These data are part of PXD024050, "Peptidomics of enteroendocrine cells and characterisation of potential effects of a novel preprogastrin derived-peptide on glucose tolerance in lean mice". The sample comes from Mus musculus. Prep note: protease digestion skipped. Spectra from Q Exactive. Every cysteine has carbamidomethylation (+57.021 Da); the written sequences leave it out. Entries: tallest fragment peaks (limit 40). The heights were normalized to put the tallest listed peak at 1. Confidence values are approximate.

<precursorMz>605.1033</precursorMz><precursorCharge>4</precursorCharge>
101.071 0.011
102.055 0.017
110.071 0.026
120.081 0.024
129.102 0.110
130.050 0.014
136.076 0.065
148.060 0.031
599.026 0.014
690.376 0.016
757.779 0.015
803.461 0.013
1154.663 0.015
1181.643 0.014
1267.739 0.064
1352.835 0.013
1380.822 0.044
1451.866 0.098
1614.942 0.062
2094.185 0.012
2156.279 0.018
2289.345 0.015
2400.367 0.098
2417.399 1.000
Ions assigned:
- 148.060: y(1) +E
- 690.376: y(6)
- 803.461: y(7) +L
- 2289.345: y(20)
- 1154.663: b(11)
- 1267.739: b(12) +L
- 1380.822: b(13) +I
- 1451.866: b(14) +A
- 1614.942: b(15) +Y
- 2156.279: b(20)
- 130.050: y(1)-H2O
- 101.071: a(2)
- 1352.835: a(13)
- 102.055: imm. E
- 136.076: imm. Y
Peptide call: AGIKKKGERADLIAYLKKATNE (prob. 90%)
PTMs: none; Calculated mass: 2416.3802 Da; Mass error: +1.6 ppm; Matched intensity: 27%; Bonds covered: 9 of 21; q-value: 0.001; Organism: Mus musculus